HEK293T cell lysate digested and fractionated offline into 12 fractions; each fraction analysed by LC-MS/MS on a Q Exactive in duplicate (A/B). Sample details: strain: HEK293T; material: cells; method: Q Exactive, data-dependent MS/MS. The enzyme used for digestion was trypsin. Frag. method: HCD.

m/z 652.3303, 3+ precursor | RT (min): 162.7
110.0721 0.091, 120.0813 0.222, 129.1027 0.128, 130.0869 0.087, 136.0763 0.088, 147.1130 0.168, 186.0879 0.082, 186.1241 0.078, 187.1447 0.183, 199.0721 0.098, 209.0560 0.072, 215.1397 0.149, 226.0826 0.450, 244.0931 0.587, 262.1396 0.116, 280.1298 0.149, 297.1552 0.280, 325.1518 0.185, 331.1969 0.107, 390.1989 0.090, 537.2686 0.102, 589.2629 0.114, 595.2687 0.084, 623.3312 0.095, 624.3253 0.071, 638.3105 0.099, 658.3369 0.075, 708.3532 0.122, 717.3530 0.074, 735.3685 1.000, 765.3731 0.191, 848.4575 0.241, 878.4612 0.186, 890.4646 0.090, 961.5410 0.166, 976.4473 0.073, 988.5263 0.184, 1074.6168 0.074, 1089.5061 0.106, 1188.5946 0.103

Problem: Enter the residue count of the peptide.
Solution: The peptide is 17 residues long.

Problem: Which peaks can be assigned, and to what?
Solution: {"147.11": "y1 +K", "262.14": "y2 +D", "390.20": "y3 +Q", "537.27": "y4 +F", "638.31": "y5 +T", "735.37": "y6 +P", "848.46": "y7 +I", "961.54": "y8 +I", "1074.62": "y9 +L", "244.09": "b2 +EN", "129.10": "y1-H2O", "130.09": "y1-NH3", "717.35": "y6-H2O", "226.08": "b2-H2O", "325.15": "b3-H2O", "1089.51": "b10-H2O", "589.26": "internal PTFQD", "595.27": "internal PSC[Carbamidomethyl]HL", "708.35": "internal PSC[Carbamidomethyl]HLI", "110.07": "immonium H", "120.08": "immonium F"}

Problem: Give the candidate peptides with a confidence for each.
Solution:
  ENVGPSC[Carbamidomethyl]HLIIPTFQDK	99%

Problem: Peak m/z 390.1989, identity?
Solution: m/z 390.1989 = y3; the last 3 residues (QDK), charge 1+.

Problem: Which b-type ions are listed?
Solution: b2.

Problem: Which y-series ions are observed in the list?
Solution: y1, y2, y3, y4, y5, y6, y7, y8 and y9.

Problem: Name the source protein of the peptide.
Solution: Centrosomal protein of 295 kDa (CEP295, Q9C0D2), residues 1132 to 1148.